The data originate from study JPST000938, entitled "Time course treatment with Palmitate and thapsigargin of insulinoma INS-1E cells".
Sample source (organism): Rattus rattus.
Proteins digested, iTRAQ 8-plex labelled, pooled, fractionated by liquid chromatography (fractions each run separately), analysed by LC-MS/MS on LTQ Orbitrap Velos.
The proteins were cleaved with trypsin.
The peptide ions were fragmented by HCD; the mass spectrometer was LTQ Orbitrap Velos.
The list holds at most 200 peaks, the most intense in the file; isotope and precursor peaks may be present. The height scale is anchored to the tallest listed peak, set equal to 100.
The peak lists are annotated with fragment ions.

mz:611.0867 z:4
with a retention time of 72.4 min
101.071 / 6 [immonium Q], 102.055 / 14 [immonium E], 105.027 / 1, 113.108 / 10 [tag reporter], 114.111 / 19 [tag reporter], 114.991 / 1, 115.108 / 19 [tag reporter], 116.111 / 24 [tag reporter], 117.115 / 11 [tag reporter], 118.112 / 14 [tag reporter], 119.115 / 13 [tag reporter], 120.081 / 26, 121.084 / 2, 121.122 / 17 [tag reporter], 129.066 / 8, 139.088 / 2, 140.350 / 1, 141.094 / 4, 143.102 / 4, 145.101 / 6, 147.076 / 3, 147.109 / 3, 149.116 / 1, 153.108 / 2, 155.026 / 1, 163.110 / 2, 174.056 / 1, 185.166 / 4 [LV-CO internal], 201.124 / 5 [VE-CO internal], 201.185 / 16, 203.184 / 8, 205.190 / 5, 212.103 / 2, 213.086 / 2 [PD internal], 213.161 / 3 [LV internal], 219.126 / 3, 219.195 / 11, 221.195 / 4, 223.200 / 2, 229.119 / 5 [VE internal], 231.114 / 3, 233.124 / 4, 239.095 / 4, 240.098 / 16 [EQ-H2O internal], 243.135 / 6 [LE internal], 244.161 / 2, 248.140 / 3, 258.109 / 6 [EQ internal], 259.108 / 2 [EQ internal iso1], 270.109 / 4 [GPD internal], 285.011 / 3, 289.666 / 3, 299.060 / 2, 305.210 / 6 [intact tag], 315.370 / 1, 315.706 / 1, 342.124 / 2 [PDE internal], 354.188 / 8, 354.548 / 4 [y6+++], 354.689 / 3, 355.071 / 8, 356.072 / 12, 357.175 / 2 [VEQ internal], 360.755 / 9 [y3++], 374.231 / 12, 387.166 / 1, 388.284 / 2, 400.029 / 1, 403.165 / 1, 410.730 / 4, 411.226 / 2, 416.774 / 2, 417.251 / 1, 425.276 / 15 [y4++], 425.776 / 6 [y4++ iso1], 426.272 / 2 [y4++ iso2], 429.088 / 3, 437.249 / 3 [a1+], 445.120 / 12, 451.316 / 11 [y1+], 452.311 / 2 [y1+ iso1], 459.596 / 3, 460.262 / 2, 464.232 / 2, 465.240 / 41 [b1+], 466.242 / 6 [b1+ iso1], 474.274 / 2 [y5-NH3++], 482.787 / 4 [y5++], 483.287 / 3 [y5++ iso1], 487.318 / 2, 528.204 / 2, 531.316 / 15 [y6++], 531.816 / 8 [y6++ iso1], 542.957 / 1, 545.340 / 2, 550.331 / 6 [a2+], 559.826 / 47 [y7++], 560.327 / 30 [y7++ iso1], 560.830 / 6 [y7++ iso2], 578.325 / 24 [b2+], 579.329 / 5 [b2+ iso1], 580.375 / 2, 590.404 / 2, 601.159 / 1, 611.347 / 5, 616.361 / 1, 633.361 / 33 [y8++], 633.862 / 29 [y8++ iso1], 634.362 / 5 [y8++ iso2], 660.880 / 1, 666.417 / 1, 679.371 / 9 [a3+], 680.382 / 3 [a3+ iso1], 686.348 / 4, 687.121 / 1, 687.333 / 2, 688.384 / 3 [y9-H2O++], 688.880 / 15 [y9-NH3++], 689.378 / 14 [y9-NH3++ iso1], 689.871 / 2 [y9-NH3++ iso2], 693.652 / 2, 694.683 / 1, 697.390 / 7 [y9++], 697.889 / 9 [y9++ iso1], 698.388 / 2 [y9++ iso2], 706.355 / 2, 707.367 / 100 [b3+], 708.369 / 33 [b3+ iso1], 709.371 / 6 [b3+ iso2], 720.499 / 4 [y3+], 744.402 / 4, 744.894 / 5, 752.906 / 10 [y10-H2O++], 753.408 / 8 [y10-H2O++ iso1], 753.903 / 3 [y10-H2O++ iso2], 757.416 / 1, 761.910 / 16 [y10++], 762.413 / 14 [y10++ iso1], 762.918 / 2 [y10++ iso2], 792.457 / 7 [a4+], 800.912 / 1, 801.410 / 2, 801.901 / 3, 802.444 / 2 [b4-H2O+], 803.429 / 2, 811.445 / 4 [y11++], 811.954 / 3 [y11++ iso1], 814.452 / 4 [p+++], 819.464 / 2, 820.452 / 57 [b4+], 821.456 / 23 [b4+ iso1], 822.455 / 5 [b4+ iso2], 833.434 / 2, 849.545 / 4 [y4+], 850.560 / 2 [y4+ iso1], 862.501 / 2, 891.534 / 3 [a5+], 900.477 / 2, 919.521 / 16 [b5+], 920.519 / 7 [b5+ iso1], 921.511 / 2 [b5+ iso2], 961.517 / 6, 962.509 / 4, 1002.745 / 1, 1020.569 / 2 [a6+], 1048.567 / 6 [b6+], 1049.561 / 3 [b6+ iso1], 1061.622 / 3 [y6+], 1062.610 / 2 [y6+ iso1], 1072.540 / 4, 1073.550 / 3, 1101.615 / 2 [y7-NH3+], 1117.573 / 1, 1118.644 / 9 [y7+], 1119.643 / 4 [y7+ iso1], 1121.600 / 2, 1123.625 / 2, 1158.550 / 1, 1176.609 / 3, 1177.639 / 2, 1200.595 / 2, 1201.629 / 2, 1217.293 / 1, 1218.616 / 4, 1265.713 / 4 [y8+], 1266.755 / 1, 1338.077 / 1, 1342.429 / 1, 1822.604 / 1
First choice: [+304.2054]-C[+57.0215]LELVEQFGPDELRK[+304.2054] (prob. 99%)
Mods: an iTRAQ 8-plex tag on the N-terminus, carbamidomethylation on C1 and an iTRAQ 8-plex tag on K15 | Precursor mass error: -2.8 ppm | Explained intensity: 75% | Order taken from the database: L13-R14